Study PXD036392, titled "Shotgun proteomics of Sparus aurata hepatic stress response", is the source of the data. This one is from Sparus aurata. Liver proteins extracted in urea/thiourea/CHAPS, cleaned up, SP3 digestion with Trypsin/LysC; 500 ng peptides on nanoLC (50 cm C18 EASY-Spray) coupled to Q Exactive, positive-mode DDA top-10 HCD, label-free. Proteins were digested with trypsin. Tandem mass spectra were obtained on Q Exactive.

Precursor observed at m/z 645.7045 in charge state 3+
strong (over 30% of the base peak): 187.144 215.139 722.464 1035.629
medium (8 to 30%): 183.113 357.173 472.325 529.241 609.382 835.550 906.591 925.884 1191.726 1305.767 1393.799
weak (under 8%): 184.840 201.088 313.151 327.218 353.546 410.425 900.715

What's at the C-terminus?
The residue is arginine (R).

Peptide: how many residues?
A total of 18 residues.

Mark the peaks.
| m/z | ion |
|---|---|
| 472.325 | y4 |
| 609.382 | y5 |
| 722.464 | y6 |
| 835.550 | y7 |
| 906.591 | y8 |
| 1035.629 | y9 |
| 1191.726 | y11 |
| 1305.767 | y12 |
| 215.139 | b2 |
| 187.144 | a2 |
| 201.088 | int(EA) |

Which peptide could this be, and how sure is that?
  TLVTQSNGVEALIHAILR (99%)

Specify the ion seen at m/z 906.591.
The signal at m/z 906.591 corresponds to y8, namely the last 8 residues (ALIHAILR), charge 1+.